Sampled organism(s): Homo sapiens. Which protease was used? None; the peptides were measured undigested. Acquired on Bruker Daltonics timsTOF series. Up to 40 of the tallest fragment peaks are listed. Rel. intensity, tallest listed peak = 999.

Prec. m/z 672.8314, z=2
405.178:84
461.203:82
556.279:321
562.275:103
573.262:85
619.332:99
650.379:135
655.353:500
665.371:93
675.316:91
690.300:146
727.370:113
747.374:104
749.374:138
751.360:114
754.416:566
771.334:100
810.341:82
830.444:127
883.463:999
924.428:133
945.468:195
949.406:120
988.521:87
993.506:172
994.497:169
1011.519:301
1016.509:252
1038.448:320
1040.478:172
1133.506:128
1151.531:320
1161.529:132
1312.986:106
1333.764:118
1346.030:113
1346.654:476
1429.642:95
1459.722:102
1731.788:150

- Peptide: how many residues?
  Peptide length = 11 residues.

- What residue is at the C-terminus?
  Y (tyrosine).

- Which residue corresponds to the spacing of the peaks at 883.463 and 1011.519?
  Here the gap is 128.056, a match for glutamine (Q) with its residue mass of 128.059.

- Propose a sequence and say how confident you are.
  GEFQEVVRAFY, probability 99%

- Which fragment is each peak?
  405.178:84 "EFQ internal"
461.203:82 "unknown"
556.279:321 "y4+"
562.275:103 "unknown"
573.262:85 "unknown"
619.332:99 "unknown"
650.379:135 "unknown"
655.353:500 "y5+"
665.371:93 "unknown"
675.316:91 "unknown"
690.300:146 "b6+"
727.370:113 "unknown"
747.374:104 "unknown"
749.374:138 "unknown"
751.360:114 "unknown"
754.416:566 "y6+"
771.334:100 "unknown"
810.341:82 "unknown"
830.444:127 "unknown"
883.463:999 "y7+"
924.428:133 "unknown"
945.468:195 "b8+"
949.406:120 "unknown"
988.521:87 "a9+"
993.506:172 "y8-H2O+"
994.497:169 "y8-NH3+"
1011.519:301 "y8+"
1016.509:252 "b9+"
1038.448:320 "unknown"
1040.478:172 "unknown"
1133.506:128 "unknown"
1151.531:320 "unknown"
1161.529:132 "unknown"
1312.986:106 "unknown"
1333.764:118 "unknown"
1346.030:113 "unknown"
1346.654:476 "unknown"
1429.642:95 "unknown"
1459.722:102 "unknown"
1731.788:150 "unknown"

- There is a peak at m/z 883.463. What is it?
  The m/z 883.463 peak is y7+, meaning the last 7 residues (EVVRAFY), charge 1+.

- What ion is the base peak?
  Ion y7+ is the peak at m/z 883.463: the last 7 residues (EVVRAFY), charge 1+.

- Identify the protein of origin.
  Protein mono-ADP-ribosyltransferase PARP10 (PARP10, Q53GL7), residues 828 to 838.

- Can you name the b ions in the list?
  b6, b8 and b9.